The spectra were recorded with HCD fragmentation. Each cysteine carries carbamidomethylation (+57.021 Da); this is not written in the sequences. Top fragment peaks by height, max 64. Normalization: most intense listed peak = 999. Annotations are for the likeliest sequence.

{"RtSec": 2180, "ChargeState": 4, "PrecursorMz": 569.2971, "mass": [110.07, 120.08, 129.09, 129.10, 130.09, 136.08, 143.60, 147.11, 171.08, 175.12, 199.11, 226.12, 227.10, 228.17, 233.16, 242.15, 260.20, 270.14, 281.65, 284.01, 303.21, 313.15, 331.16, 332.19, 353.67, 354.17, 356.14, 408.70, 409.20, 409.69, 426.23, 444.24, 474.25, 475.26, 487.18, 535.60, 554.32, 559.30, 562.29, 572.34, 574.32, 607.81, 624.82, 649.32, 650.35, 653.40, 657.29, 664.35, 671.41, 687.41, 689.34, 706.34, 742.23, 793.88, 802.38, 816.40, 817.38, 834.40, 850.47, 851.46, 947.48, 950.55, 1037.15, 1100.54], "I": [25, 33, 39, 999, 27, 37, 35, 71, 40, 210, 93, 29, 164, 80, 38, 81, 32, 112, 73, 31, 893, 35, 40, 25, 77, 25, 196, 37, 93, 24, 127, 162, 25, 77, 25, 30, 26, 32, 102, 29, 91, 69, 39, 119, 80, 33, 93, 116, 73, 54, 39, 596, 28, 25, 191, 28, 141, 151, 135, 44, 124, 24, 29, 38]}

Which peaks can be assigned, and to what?
y(1) +R: 175.12
y(2) +K: 303.21
y(4) +GD: 475.26
y(5) +S: 562.29
y(5)^2: 281.65
y(6) +S: 649.32
y(7) +G: 706.34
y(7)^2: 353.67
y(8) +Q: 834.40
y(9) +L: 947.48
y(9)^2: 474.25
y(11)^2 +GL: 559.30
y(12)^2 +M: 624.82
y(13)^2 +E: 689.34
y(15)^2 +PE: 802.38
b(2) +VK: 228.17
b(6): 671.41
b(11)^2: 607.81
b(12)^2 +L: 664.35
y(2)-NH3^2: 143.60
y(8)-H2O: 816.40
y(8)-NH3: 817.38
y(8)-H2O^2: 408.70
y(8)-NH3^2: 409.20
b(6)-H2O: 653.40
internal-PE-CO: 199.11
internal-PE: 227.10
internal-LQ: 242.15
internal-KSD-H2O: 313.15
internal-KSD: 331.16
internal-PEE: 356.14
internal-SDKL: 444.24
internal-PEEM: 487.18
internal-PEEMGL: 657.29

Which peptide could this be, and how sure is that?
VKSDKLPEEMGLLQGSSGDKR (prob. 0.98)

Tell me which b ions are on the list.
b2, b6, b11 and b12.

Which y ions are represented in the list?
y1, y2, y4, y5, y6, y7, y8, y9, y11, y12, y13 and y15.

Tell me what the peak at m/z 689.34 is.
That peak, m/z 689.34, is y(13)^2: the last 13 residues (EMGLLQGSSGDKR), charge 2+.